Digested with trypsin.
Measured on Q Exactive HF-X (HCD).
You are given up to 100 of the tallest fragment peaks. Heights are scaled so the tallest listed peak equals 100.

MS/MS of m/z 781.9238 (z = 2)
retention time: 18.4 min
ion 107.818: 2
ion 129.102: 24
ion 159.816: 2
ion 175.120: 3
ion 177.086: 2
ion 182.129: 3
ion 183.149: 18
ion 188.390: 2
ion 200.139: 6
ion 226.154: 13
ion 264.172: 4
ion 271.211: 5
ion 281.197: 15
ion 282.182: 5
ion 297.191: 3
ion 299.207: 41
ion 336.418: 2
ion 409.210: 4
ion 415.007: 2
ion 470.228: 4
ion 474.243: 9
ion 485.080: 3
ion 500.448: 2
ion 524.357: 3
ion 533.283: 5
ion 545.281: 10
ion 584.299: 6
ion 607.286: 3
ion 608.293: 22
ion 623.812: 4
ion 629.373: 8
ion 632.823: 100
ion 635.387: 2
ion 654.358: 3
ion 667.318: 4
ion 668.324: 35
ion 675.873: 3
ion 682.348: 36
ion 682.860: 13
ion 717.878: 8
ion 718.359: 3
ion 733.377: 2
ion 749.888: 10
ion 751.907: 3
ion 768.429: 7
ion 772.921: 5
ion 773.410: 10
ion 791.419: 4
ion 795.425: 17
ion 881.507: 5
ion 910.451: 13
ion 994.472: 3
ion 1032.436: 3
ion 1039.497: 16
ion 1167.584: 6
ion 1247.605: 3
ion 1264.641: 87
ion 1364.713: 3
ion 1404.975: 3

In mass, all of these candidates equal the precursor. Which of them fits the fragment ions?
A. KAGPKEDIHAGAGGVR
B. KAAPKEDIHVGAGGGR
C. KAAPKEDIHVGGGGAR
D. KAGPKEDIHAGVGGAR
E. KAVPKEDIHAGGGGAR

E (KAVPKEDIHAGGGGAR). b and y ions that find a matching peak: 4 for A, 5 for B, 5 for C, 4 for D and 17 for E.

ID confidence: high
Annotated peaks: 632.82 (y13++) | 1264.64 (y13) | 299.21 (b3) | 682.35 (y8) | 795.43 (y9) | 1039.50 (y11) | 281.20 (b3-H2O) | 226.15 (int PK) | 910.45 (y10) | 773.41 (parent-NH3++) | 545.28 (y7) | 474.24 (y6) | 717.88 (y15++) | 768.43 (b7) | 584.30 (y12++) | 1167.58 (y12) | 200.14 (b2) | 282.18 (b3-NH3) | 772.92 (parent-H2O++) | 271.21 (a3) | 881.51 (b8) | 623.81 (y13-H2O++) | 470.23 (int PKED) | 1247.61 (y13-NH3) | 182.13 (b2-H2O) | 175.12 (y1) | 524.36 (b5) | 635.39 (b6-H2O)